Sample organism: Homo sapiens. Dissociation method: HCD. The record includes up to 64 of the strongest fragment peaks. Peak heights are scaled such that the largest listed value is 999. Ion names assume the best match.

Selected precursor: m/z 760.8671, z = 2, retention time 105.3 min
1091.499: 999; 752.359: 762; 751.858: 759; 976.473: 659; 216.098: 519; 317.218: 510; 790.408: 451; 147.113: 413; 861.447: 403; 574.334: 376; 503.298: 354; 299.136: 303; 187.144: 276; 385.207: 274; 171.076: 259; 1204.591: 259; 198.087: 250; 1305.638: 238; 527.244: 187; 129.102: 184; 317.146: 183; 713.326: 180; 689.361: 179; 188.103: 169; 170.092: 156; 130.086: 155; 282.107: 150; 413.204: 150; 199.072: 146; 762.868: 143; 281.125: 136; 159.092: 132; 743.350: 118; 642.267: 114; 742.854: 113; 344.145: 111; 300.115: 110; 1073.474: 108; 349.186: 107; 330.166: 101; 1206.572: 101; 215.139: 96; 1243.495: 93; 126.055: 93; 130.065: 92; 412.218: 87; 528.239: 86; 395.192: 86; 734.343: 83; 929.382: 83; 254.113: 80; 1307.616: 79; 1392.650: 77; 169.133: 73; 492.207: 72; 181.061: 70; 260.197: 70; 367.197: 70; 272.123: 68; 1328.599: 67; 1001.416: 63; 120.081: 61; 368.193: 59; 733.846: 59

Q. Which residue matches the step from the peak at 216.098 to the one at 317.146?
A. Here the gap is 101.048, a match for threonine (T) with its residue mass of 101.048.

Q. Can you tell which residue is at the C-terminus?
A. Lysine, symbol K.

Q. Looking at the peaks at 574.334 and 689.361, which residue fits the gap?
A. The observed gap, 115.027, agrees with the residue mass of aspartate (D), 115.027.

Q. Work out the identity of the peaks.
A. [(129.102, "y1-H2O"), (130.086, "y1-NH3"), (147.113, "y1"), (159.092, "Imm-W"), (187.144, "TL-CO internal"), (188.103, "a2"), (198.087, "b2-H2O"), (199.072, "b2-NH3"), (215.139, "TL internal"), (216.098, "b2"), (260.197, "y2"), (299.136, "b3-H2O"), (317.146, "b3"), (317.218, "y3"), (330.166, "TLD internal"), (344.145, "LDD internal"), (412.218, "b4-H2O"), (413.204, "b4-NH3"), (503.298, "y4"), (527.244, "b5-H2O"), (574.334, "y5"), (642.267, "b6-H2O"), (689.361, "y6"), (751.858, "prec-H2O^2"), (752.359, "prec-H2O^2 M+1"), (790.408, "y7"), (861.447, "y8"), (929.382, "b9-H2O"), (976.473, "y9"), (1091.499, "y10"), (1204.591, "y11"), (1305.638, "y12")]

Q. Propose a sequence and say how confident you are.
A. QSTLDDATDAWGIK
Match confidence: near certain

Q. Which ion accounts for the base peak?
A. At m/z 1091.499 the ion is y10, which denotes the last 10 residues (DDATDAWGIK), charge 1+.